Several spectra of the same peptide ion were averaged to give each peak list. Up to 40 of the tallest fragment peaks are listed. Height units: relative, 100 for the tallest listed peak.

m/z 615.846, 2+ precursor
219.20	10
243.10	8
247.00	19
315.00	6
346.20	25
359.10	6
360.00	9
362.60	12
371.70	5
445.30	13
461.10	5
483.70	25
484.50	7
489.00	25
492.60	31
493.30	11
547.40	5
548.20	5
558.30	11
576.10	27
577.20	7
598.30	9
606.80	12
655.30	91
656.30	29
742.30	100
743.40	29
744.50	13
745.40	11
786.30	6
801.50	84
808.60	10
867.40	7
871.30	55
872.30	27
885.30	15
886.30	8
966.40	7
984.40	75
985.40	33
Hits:
#1 FVLESPLVNGR (prob. 99%)
Modified residues: none
Molecular formula: C56H91N15O16
Monoisotopic mass: 1229.6768 Da
Intensity explained: 81%
Bond coverage: 7 of 10
Source protein: Inner membrane protein YbbJ (ybbJ, P0AAS3)
Location: 101-111
Organism: Escherichia coli
Order taken from the database: F1-V2, N9-R11
Fragment annotation: a(2) = 219.20 | b(2) = 247.00 | y(3) = 346.20 | b(3) = 360.00 | y(7)-H2O++ = 362.60 | y(7)++ = 371.70 | y(4) = 445.30 | a(4) = 461.10 | y(9)-H2O++ = 483.70 | b(4) = 489.00 | y(9)++ = 492.60 | a(5) = 548.20 | y(5) = 558.30 | b(5) = 576.10 | b(5) isotope = 577.20 | precursor-H2O++ = 606.80 | y(6) = 655.30 | y(6) isotope = 656.30 | y(7) = 742.30 | y(7) isotope = 743.40 | b(7) = 786.30 | b(8)-H2O = 867.40 | y(8) = 871.30 | y(8) isotope = 872.30 | b(8) = 885.30 | b(8) isotope = 886.30 | y(9)-H2O = 966.40 | y(9) = 984.40 | y(9) isotope = 985.40

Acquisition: The sample under study is from Escherichia coli. For these spectra the fragmentation method was CID. The fragment scans are low resolution (about ±0.5 m/z).